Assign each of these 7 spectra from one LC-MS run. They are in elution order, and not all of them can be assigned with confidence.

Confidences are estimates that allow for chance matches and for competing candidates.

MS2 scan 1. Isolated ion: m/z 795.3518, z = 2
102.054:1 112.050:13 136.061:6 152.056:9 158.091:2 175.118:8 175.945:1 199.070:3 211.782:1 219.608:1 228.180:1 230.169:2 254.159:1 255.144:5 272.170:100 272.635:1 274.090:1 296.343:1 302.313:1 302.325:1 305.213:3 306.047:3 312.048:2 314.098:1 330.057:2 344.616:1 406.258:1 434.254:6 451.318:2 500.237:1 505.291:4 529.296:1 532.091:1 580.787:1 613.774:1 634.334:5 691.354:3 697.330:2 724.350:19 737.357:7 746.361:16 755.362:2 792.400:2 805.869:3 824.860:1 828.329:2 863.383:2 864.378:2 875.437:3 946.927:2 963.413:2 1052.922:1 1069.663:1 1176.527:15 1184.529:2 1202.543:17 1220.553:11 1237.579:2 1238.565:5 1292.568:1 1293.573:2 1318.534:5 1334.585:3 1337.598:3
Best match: [TMTpro]-EAEGTT[Phospho]TEDPR
Assignment confidence: 0.70
Alternatives: [TMTpro]-EAEGTTT[Phospho]EDPR (0.25)
Measured neutral mass: 1588.689 Da
What each peak is (best match):
102.054 1 imm E
112.050 13 none
136.061 6 none
152.056 9 none
158.091 2 y1-NH3
175.118 8 y1
175.945 1 none
199.070 3 none
211.782 1 none
219.608 1 none
228.180 1 none
230.169 2 none
254.159 1 y2-H2O
255.144 5 y2-NH3
272.170 100 y2
272.635 1 none
274.090 1 none
296.343 1 none
302.313 1 none
302.325 1 none
305.213 3 cleaved tag
306.047 3 none
312.048 2 none
314.098 1 none
330.057 2 none
344.616 1 none
406.258 1 a1
434.254 6 b1
451.318 2 none
500.237 1 none
505.291 4 b2
529.296 1 none
532.091 1 none
580.787 1 none
613.774 1 none
634.334 5 b3
691.354 3 b4
697.330 2 none
724.350 19 none
737.357 7 none
746.361 16 prec-H3PO4^2
755.362 2 none
792.400 2 b5
805.869 3 none
824.860 1 none
828.329 2 none
863.383 2 none
864.378 2 none
875.437 3 b6-H3PO4
946.927 2 none
963.413 2 none
1052.922 1 none
1069.663 1 none
1176.527 15 none
1184.529 2 none
1202.543 17 none
1220.553 11 b9-H3PO4
1237.579 2 none
1238.565 5 none
1292.568 1 none
1293.573 2 none
1318.534 5 b9
1334.585 3 none
1337.598 3 none

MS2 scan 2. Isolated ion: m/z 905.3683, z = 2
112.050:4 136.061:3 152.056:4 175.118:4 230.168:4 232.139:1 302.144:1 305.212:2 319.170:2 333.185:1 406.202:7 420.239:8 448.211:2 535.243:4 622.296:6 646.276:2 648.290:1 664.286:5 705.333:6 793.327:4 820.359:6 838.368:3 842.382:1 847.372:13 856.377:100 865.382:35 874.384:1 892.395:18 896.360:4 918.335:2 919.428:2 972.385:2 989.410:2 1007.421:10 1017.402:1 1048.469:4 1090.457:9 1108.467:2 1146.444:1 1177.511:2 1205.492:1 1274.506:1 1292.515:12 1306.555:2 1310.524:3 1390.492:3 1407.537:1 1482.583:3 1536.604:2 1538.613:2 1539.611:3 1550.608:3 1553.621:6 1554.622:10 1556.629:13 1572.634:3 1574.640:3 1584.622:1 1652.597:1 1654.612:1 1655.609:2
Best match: [TMTpro]-DSDT[Phospho]DVEEESSGR
Assignment confidence: 0.98
PTMs: a TMTpro tag on the N-terminus and phosphorylation on T4 | Mass error: -3.0 ppm | Share of listed intensity explained: 63% | Measured neutral mass: 1808.722 Da | Residues the ladder does not order: S2-D3
What each peak is:
112.050 4 none
136.061 3 none
152.056 4 none
175.118 4 y1
230.168 4 none
232.139 1 y2
302.144 1 y3-NH3
305.212 2 cleaved tag
319.170 2 y3
333.185 1 none
406.202 7 y4
420.239 8 b1
448.211 2 none
535.243 4 y5
622.296 6 b3
646.276 2 y6-H2O
648.290 1 none
664.286 5 y6
705.333 6 b4-H3PO4
793.327 4 y7
820.359 6 b5-H3PO4
838.368 3 none
842.382 1 none
847.372 13 none
856.377 100 prec-H3PO4^2
865.382 35 none
874.384 1 y8-H2O
892.395 18 y8
896.360 4 prec-H2O^2
918.335 2 b5
919.428 2 b6-H3PO4
972.385 2 none
989.410 2 y9-H2O
1007.421 10 y9
1017.402 1 b6
1048.469 4 b7-H3PO4
1090.457 9 y10-H3PO4
1108.467 2 none
1146.444 1 b7
1177.511 2 b8-H3PO4
1205.492 1 y11-H3PO4
1274.506 1 none
1292.515 12 y12-H3PO4
1306.555 2 b9-H3PO4
1310.524 3 none
1390.492 3 y12
1407.537 1 none
1482.583 3 none
1536.604 2 none
1538.613 2 none
1539.611 3 none
1550.608 3 none
1553.621 6 none
1554.622 10 none
1556.629 13 none
1572.634 3 none
1574.640 3 none
1584.622 1 none
1652.597 1 none
1654.612 1 none
1655.609 2 none

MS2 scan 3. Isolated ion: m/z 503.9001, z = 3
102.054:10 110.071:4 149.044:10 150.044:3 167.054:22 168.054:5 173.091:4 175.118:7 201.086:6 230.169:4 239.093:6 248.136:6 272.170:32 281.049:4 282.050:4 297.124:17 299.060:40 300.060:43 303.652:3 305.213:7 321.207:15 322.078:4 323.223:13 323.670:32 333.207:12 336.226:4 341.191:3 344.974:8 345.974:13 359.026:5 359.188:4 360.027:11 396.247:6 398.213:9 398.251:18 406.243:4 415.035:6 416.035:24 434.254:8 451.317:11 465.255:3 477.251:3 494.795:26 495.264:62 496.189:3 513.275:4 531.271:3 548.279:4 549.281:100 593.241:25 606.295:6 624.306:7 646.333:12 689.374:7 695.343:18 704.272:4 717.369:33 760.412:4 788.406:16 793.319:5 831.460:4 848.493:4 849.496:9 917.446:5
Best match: [TMTpro]-EDPAAEPGS[Phospho]PR
Assignment confidence: 0.98
PTMs: a TMTpro tag on the N-terminus and phosphorylation on S9 | Mass error: -3.2 ppm | Share of listed intensity explained: 51% | Measured neutral mass: 1508.678 Da | Residues the ladder does not order: G8-S9
What each peak is:
102.054 10 imm E
110.071 4 none
149.044 10 none
150.044 3 none
167.054 22 none
168.054 5 none
173.091 4 internal-AE-CO
175.118 7 y1
201.086 6 internal-AE
230.169 4 none
239.093 6 none
248.136 6 y5-H3PO4^2
272.170 32 y2
281.049 4 none
282.050 4 none
297.124 17 y5^2
299.060 40 none
300.060 43 none
303.652 3 none
305.213 7 cleaved tag
321.207 15 none
322.078 4 internal-PGS[Phospho]
323.223 13 none
323.670 32 none
333.207 12 none
336.226 4 none
341.191 3 y3-H3PO4
344.974 8 none
345.974 13 none
359.026 5 none
359.188 4 none
360.027 11 none
396.247 6 none
398.213 9 y4-H3PO4
398.251 18 none
406.243 4 none
415.035 6 none
416.035 24 none
434.254 8 b1
451.317 11 none
465.255 3 none
477.251 3 none
494.795 26 none
495.264 62 y5-H3PO4
496.189 3 y4
513.275 4 none
531.271 3 b2-H2O
548.279 4 none
549.281 100 b2
593.241 25 y5
606.295 6 none
624.306 7 y6-H3PO4
646.333 12 b3
689.374 7 a4
695.343 18 y7-H3PO4
704.272 4 y6-H2O
717.369 33 b4
760.412 4 a5
788.406 16 b5
793.319 5 y7
831.460 4 none
848.493 4 none
849.496 9 none
917.446 5 b6

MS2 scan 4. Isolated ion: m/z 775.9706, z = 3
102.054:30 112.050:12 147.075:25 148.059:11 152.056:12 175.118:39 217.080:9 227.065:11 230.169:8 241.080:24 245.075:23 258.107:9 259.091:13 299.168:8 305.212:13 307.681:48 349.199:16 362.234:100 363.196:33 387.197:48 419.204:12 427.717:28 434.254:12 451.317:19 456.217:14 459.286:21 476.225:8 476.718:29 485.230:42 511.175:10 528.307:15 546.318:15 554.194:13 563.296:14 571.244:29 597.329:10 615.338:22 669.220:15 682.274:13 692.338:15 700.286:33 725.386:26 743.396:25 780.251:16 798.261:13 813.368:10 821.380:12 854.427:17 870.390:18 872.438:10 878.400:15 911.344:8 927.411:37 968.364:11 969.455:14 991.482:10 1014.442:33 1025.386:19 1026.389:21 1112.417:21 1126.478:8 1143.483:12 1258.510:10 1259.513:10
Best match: [TMTpro]-GPSS[Phospho]QEDESGGLEDS[Phospho]PDR
Assignment confidence: 0.90
Alternatives: [TMTpro]-GPS[Phospho]SQEDESGGLEDS[Phospho]PDR (0.05)
PTMs: a TMTpro tag on the N-terminus, phosphorylation on S4 and phosphorylation on S15 | Mass error: -4.6 ppm | Share of listed intensity explained: 58% | Measured neutral mass: 2324.890 Da | Residues the ladder does not order: S4-E8, P16-D17
What each peak is (best match):
102.054 30 imm E
112.050 12 none
147.075 25 none
148.059 11 none
152.056 12 none
175.118 39 y1
217.080 9 internal-ES
227.065 11 internal-ED-H2O
230.169 8 none
241.080 24 none
245.075 23 internal-ED
258.107 9 internal-QE
259.091 13 none
299.168 8 none
305.212 13 cleaved tag
307.681 48 none
349.199 16 none
362.234 100 b1
363.196 33 none
387.197 48 y3
419.204 12 none
427.717 28 none
434.254 12 none
451.317 19 none
456.217 14 y4-H3PO4
459.286 21 b2
476.225 8 none
476.718 29 none
485.230 42 none
511.175 10 none
528.307 15 b3-H2O
546.318 15 b3
554.194 13 y4
563.296 14 none
571.244 29 y5-H3PO4
597.329 10 none
615.338 22 b4-H3PO4
669.220 15 y5
682.274 13 none
692.338 15 none
700.286 33 y6-H3PO4
725.386 26 none
743.396 25 b5-H3PO4
780.251 16 y6-H2O
798.261 13 y6
813.368 10 y7-H3PO4
821.380 12 none
854.427 17 none
870.390 18 y8-H3PO4
872.438 10 b6-H3PO4
878.400 15 none
911.344 8 y7
927.411 37 y9-H3PO4
968.364 11 y8
969.455 14 none
991.482 10 none
1014.442 33 y10-H3PO4
1025.386 19 y9
1026.389 21 y9 isotope
1112.417 21 y10
1126.478 8 none
1143.483 12 y11-H3PO4
1258.510 10 y12-H3PO4
1259.513 10 y12-H3PO4 isotope

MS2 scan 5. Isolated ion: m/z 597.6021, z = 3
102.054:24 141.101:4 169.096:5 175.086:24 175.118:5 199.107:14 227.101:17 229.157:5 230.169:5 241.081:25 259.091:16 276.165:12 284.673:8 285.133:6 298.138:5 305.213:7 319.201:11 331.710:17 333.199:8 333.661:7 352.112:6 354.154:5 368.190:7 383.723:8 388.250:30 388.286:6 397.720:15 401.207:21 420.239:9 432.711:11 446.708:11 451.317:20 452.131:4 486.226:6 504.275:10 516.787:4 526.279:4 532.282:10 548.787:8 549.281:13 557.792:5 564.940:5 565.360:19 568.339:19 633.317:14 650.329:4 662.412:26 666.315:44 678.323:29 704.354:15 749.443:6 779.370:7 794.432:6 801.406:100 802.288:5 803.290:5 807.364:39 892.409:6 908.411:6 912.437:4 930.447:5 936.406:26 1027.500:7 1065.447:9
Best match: [TMTpro]-T[Phospho]PT[Phospho]PEPAEVETR
Assignment confidence: 0.99
PTMs: a TMTpro tag on the N-terminus, phosphorylation on T1 and phosphorylation on T3 | Mass error: -0.9 ppm | Share of listed intensity explained: 35% | Measured neutral mass: 1789.784 Da | Residues the ladder does not order: P2-T3, V9-E10
What each peak is:
102.054 24 imm E
141.101 4 none
169.096 5 none
175.086 24 none
175.118 5 y1
199.107 14 none
227.101 17 none
229.157 5 none
230.169 5 none
241.081 25 none
259.091 16 none
276.165 12 y2
284.673 8 none
285.133 6 none
298.138 5 internal-EPA
305.213 7 cleaved tag
319.201 11 none
331.710 17 none
333.199 8 none
333.661 7 none
352.112 6 none
354.154 5 none
368.190 7 none
383.723 8 none
388.250 30 none
388.286 6 none
397.720 15 none
401.207 21 y7^2
420.239 9 none
432.711 11 none
446.708 11 none
451.317 20 none
452.131 4 none
486.226 6 b1
504.275 10 y4
516.787 4 none
526.279 4 none
532.282 10 none
548.787 8 none
549.281 13 none
557.792 5 none
564.940 5 prec-H3PO4^3
565.360 19 none
568.339 19 none
633.317 14 y5
650.329 4 none
662.412 26 none
666.315 44 b3-H3PO4
678.323 29 none
704.354 15 y6
749.443 6 none
779.370 7 none
794.432 6 none
801.406 100 y7
802.288 5 none
803.290 5 none
807.364 39 none
892.409 6 b5-H3PO4
908.411 6 none
912.437 4 y8-H2O
930.447 5 y8
936.406 26 none
1027.500 7 y9
1065.447 9 none

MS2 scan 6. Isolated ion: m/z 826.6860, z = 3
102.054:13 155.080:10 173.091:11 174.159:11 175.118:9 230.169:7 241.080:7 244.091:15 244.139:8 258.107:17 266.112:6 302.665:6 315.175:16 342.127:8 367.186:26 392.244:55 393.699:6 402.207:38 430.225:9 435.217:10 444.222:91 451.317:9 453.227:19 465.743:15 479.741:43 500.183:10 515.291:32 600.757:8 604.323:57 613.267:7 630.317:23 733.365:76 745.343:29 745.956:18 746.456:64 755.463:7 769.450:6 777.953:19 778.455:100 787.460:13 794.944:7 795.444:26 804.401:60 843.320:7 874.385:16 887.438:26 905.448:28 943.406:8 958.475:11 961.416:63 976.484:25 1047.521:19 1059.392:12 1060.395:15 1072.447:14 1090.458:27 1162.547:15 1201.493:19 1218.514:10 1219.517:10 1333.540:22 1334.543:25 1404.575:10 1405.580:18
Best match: [TMTpro]-SPDEATAADQESEDDLSAS[Phospho]R
Assignment confidence: 0.98
PTMs: a TMTpro tag on the N-terminus and phosphorylation on S19 | Mass error: -1.7 ppm | Share of listed intensity explained: 58% | Measured neutral mass: 2477.036 Da | Residues the ladder does not order: P2-D3, Q10-E11, S12-E13, S17-S19
What each peak is:
102.054 13 imm E
155.080 10 internal-AT-H2O
173.091 11 internal-AT
174.159 11 none
175.118 9 y1
230.169 7 none
241.080 7 none
244.091 15 internal-DQ
244.139 8 y2-H3PO4
258.107 17 internal-QE
266.112 6 none
302.665 6 none
315.175 16 y3-H3PO4
342.127 8 internal-PDE
367.186 26 none
392.244 55 b1
393.699 6 none
402.207 38 y4-H3PO4
430.225 9 none
435.217 10 none
444.222 91 none
451.317 9 none
453.227 19 none
465.743 15 none
479.741 43 none
500.183 10 y4
515.291 32 y5-H3PO4
600.757 8 none
604.323 57 b3
613.267 7 y5
630.317 23 y6-H3PO4
733.365 76 b4
745.343 29 y7-H3PO4
745.956 18 none
746.456 64 none
755.463 7 none
769.450 6 none
777.953 19 none
778.455 100 none
787.460 13 none
794.944 7 none
795.444 26 none
804.401 60 b5
843.320 7 y7
874.385 16 y8-H3PO4
887.438 26 b6-H2O
905.448 28 b6
943.406 8 none
958.475 11 b7-H2O
961.416 63 y9-H3PO4
976.484 25 b7
1047.521 19 b8
1059.392 12 y9
1060.395 15 y9 isotope
1072.447 14 none
1090.458 27 y10-H3PO4
1162.547 15 b9
1201.493 19 none
1218.514 10 y11-H3PO4
1219.517 10 y11-H3PO4 isotope
1333.540 22 y12-H3PO4
1334.543 25 y12-H3PO4 isotope
1404.575 10 y13-H3PO4
1405.580 18 none

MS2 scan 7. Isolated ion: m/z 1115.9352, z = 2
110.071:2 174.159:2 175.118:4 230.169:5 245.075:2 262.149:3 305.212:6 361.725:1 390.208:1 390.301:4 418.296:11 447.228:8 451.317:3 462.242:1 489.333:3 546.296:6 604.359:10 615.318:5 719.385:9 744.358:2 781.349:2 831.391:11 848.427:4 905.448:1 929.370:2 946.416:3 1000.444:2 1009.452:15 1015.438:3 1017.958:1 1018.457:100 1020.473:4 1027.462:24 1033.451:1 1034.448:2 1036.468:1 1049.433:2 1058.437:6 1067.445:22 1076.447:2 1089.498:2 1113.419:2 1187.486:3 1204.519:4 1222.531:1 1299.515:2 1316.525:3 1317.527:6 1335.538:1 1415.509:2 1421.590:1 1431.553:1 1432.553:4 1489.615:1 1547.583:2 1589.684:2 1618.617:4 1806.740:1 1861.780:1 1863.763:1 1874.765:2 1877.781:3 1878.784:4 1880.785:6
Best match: [TMTpro]-LADDEGDS[Phospho]DSES[Phospho]VGQSR
Assignment confidence: 0.95
PTMs: a TMTpro tag on the N-terminus, phosphorylation on S8 and phosphorylation on S12 | Mass error: -3.5 ppm | Share of listed intensity explained: 29% | Measured neutral mass: 2229.856 Da | Residues the ladder does not order: S8-D9, S10-S12
What each peak is:
110.071 2 none
174.159 2 none
175.118 4 y1
230.169 5 none
245.075 2 none
262.149 3 y2
305.212 6 cleaved tag
361.725 1 none
390.208 1 y3
390.301 4 a1
418.296 11 b1
447.228 8 y4
451.317 3 none
462.242 1 none
489.333 3 b2
546.296 6 y5
604.359 10 b3
615.318 5 y6-H3PO4
719.385 9 b4
744.358 2 y7-H3PO4
781.349 2 none
831.391 11 y8-H3PO4
848.427 4 b5
905.448 1 b6
929.370 2 y8
946.416 3 y9-H3PO4
1000.444 2 none
1009.452 15 none
1015.438 3 none
1017.958 1 none
1018.457 100 none
1020.473 4 b7
1027.462 24 none
1033.451 1 none
1034.448 2 none
1036.468 1 none
1049.433 2 none
1058.437 6 none
1067.445 22 none
1076.447 2 none
1089.498 2 b8-H3PO4
1113.419 2 y10-H3PO4
1187.486 3 none
1204.519 4 b9-H3PO4
1222.531 1 none
1299.515 2 none
1316.525 3 none
1317.527 6 none
1335.538 1 none
1415.509 2 none
1421.590 1 none
1431.553 1 none
1432.553 4 none
1489.615 1 none
1547.583 2 none
1589.684 2 none
1618.617 4 none
1806.740 1 none
1861.780 1 none
1863.763 1 none
1874.765 2 none
1877.781 3 none
1878.784 4 none
1880.785 6 none

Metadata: Conditions of this sample: fraction: 1. Proteins were proteolysed with trypsin. How were the ions fragmented? By HCD.